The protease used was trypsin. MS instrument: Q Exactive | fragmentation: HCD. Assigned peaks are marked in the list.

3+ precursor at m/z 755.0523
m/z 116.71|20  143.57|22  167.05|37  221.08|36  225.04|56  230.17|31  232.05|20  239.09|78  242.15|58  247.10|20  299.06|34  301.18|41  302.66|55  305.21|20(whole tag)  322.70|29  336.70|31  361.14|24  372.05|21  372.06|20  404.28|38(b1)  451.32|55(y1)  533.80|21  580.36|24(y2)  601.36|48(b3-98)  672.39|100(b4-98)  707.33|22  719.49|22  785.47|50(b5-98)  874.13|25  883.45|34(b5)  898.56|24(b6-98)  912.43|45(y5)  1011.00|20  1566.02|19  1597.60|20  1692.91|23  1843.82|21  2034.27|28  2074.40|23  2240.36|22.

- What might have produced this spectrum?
  [TMTpro]-VQS[Phospho]AILQVQGDC[Carbamidomethyl]EK[TMTpro], probability 0.99